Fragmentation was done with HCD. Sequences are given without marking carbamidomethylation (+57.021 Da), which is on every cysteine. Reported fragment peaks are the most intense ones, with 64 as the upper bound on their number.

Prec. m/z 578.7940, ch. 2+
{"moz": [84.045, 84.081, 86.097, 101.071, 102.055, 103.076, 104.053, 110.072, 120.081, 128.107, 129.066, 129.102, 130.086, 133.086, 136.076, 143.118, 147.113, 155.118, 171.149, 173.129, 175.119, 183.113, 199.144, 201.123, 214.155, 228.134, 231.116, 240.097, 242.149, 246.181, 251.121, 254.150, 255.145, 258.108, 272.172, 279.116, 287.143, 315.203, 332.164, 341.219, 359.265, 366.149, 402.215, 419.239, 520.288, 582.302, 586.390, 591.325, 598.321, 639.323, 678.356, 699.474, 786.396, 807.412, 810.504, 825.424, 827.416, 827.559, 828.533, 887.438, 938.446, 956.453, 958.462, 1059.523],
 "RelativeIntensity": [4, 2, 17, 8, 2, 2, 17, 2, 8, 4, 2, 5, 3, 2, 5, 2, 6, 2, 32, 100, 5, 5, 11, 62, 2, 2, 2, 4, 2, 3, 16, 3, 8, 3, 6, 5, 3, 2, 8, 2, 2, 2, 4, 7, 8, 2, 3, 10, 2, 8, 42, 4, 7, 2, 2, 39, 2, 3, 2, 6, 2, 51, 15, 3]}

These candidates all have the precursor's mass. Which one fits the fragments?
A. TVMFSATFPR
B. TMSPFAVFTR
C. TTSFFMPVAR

Answer A: TVMFSATFPR.

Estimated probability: 99%
Identified fragments: 175.119 [y1 +R], 272.172 [y2 +P], 419.239 [y3 +F], 520.288 [y4 +T], 591.325 [y5 +A], 678.356 [y6 +S], 825.424 [y7 +F], 201.123 [b2 +TV], 332.164 [b3 +M], 255.145 [y2-NH3], 402.215 [y3-NH3], 807.412 [y7-H2O], 938.446 [y8-H2O], 183.113 [b2-H2O], 173.129 [a2], 231.116 [internal VM], 251.121 [internal MF-CO], 279.116 [internal MF], 366.149 [internal MFS], 104.053 [imm(M)], 120.081 [imm(F)]